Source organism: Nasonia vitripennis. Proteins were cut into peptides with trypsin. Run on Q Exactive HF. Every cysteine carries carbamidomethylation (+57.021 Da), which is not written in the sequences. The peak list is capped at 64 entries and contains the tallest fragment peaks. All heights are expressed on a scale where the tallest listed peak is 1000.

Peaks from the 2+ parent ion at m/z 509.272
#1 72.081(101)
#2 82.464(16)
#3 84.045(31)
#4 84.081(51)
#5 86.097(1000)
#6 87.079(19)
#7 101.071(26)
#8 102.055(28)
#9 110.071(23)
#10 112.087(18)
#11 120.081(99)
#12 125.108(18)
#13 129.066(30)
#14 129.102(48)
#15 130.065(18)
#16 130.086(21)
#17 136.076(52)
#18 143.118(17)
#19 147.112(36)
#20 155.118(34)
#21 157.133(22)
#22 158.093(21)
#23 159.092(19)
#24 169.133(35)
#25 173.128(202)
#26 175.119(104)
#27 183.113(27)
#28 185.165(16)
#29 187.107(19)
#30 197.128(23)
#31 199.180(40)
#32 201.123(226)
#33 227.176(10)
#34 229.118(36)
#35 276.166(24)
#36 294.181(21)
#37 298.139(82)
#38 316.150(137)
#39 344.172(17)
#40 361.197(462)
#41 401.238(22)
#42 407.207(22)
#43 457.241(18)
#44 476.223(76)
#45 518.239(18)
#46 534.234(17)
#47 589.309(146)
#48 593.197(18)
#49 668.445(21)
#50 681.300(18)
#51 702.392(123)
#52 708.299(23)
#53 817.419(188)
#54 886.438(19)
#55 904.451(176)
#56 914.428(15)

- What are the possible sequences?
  {"LSDLLDWR": "99%"}

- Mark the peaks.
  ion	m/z
immonium L/I	86.097
y2	361.197
b2	201.123
a2	173.128
y6	817.419
y7	904.451
y4	589.309
b3	316.150
y5	702.392
y1	175.119
b3-H2O	298.139
y3	476.223
int LL-CO	199.180
int DL	229.118
b2-H2O	183.113
y1-NH3	158.093
y7-H2O	886.438
immonium W	159.092
immonium R-NH3	112.087
y2-NH3	344.172
int LL	227.176